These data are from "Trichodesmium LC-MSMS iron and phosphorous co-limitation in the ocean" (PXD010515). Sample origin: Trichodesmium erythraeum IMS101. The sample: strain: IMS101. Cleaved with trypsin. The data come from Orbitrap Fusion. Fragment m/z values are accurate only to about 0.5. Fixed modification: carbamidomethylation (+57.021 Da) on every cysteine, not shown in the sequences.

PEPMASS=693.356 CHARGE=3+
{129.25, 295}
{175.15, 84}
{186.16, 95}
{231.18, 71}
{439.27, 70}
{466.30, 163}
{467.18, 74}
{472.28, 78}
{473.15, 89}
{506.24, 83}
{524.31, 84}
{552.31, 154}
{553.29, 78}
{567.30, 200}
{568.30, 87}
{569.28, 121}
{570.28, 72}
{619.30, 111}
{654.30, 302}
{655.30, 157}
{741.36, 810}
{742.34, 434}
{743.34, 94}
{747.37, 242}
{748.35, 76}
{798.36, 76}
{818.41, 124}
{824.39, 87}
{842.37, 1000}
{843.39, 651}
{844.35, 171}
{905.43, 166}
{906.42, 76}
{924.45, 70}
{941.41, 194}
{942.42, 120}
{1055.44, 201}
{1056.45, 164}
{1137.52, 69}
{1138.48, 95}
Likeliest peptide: KYFIKDEVNVTSSTGSFR
Confidence in the match: very strong
Modifications: none; Calculated mass: 2077.0480 Da; Bond coverage: 11 of 17; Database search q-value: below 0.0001; Organism: Trichodesmium erythraeum; Measured neutral mass: 2077.046 Da; Order not fixed by the main ion series: K1-F3, K5-E7, G15-F17
Peak identities: 842.37 (y8) | 741.36 (y7) | 843.39 (y8 13C) | 742.34 (y7 13C) | 654.30 (y6) | 747.37 (b13-H2O++) | 1055.44 (y10) | 567.30 (y5) | 941.41 (y9) | 1056.45 (y10 13C) | 466.30 (y4) | 655.30 (y6 13C) | 552.31 (b4) | 942.42 (y9 13C) | 619.30 (b10++) | 568.30 (y5 13C) | 824.39 (y8-H2O) | 524.31 (a4) | 175.15 (y1) | 924.45 (b7) | 439.27 (b3)